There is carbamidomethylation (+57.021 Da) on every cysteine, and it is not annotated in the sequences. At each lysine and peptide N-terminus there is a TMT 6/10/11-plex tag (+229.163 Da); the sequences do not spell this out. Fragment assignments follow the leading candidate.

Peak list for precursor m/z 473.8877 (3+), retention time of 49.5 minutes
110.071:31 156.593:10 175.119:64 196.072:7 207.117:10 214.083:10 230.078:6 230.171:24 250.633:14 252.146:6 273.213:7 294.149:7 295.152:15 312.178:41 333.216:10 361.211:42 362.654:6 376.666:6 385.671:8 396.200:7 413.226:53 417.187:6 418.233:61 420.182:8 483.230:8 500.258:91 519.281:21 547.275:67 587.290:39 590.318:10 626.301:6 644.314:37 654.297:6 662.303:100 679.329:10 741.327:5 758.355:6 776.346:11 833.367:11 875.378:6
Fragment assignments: y1 at 175.119; y2 at 312.178; y2++ at 156.593; y3 at 413.226; y3++ at 207.117; y4 at 500.258; y4++ at 250.633; y5 at 587.290; y5++ at 294.149; y6 at 644.314; y7 at 758.355; b1 at 361.211; b2 at 418.233; b3 at 547.275; b4 at 662.303; b5 at 776.346; b6 at 833.367; y2-NH3 at 295.152; y3-NH3 at 396.200; y4-NH3 at 483.230; y6-H2O at 626.301; y7-NH3 at 741.327; a1 at 333.216; a3 at 519.281; internal DN at 230.078; imm. H at 110.071; cleaved tag at 230.171
Assignment: MGEDNGSSTHR 99%
Calculated mass: 1418.6411 Da; Explained intensity: 89%; Bonds covered: 10 of 10; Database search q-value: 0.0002; Observed mass: 1418.641 Da; Residues the ladder does not order: none

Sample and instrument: Organism of origin: Synechococcus elongatus PCC 7942 = FACHB-805. Experimental condition: strain: PCC 7942; time: dawn; extract: soluble supernatant fraction. Protein digestion was performed with trypsin. The peptide ions were fragmented by HCD; the mass spectrometer was Orbitrap Fusion Lumos.